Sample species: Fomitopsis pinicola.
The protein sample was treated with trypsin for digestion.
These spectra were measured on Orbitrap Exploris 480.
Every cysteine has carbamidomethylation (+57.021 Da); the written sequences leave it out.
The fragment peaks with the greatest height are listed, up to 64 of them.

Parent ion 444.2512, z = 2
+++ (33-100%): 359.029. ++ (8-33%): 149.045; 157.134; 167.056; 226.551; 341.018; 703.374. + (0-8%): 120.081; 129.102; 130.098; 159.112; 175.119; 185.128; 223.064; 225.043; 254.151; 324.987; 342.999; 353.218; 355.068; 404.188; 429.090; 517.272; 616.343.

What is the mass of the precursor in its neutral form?
Result 886.488 Da; calc: (m/z − 1.00728) × 2.

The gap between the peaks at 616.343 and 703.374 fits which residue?
The gap amounts to 87.031; the matching residue is serine (S) at residue mass 87.032.

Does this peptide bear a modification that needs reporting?
No, none to report.

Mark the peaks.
{"a2": 157.13, "y1": 175.12, "b2": 185.13, "b3-H2O": 254.15, "b4-H2O": 353.22, "y4": 404.19, "y5": 517.27, "y6": 616.34, "y7": 703.37}

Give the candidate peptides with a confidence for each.
AISVLGGDR
Match confidence: very high, 99%

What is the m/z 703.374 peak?
The m/z 703.374 peak is y7, meaning the last 7 residues (SVLGGDR), charge 1+.